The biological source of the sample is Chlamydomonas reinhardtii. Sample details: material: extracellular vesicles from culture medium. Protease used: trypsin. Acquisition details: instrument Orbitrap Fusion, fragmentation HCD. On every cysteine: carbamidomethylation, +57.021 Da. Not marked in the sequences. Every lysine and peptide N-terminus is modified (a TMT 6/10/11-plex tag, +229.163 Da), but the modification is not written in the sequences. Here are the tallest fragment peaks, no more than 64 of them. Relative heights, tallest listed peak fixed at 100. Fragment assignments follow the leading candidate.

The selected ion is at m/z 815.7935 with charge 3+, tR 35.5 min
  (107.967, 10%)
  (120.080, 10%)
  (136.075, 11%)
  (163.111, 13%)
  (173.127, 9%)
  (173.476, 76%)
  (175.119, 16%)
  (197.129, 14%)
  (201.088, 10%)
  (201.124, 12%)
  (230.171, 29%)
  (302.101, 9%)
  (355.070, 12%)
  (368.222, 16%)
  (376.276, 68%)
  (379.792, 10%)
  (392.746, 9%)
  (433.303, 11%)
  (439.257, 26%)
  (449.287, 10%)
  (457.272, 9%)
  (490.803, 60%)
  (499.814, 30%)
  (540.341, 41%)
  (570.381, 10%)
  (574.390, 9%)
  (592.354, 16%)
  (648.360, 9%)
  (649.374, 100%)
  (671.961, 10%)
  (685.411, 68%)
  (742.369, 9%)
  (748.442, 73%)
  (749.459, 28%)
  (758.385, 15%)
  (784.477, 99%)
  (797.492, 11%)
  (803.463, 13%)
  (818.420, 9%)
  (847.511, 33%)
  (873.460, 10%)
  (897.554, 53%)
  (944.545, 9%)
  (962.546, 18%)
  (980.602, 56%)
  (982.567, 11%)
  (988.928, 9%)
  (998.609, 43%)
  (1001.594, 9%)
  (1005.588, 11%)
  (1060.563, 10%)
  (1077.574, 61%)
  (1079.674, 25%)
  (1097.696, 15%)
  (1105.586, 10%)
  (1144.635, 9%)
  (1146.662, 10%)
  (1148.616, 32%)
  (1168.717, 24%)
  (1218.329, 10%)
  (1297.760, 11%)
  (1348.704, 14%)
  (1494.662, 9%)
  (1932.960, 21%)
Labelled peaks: 376.28: y1+ +K, 592.35: y3+ +TD, 649.37: y4+ +G, 748.44: y5+ +V, 847.51: y6+ +V, 962.55: y7+ +D, 1077.57: y8+ +D, 1148.62: y9+ +A, 1348.70: y11+ +AE, 570.38: b3+ +NLL, 685.41: b4+ +D, 784.48: b5+ +V, 897.55: b6+ +I, 998.61: b7+ +T, 1097.70: b8+ +V, 1168.72: b9+ +A, 1297.76: b10+ +E, 980.60: b7-H2O+, 1079.67: b8-H2O+, 173.13: int. TV-CO, 201.09: int. AE, 201.12: int. TV, 302.10: int. ADD, 230.17: intact tag
First choice: NLLDVITVAEADDVVGTDK
Posterior probability: 90%
Mods: only the fixed ones | Formula: C101[13C]8H183N23[15N]2O37 | Theoretical neutral mass: 2444.3416 Da | Mass error: +7.0 ppm | Matched intensity: 58% | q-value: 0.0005 | Residues whose order the peaks leave open: N1-L3, T17-D18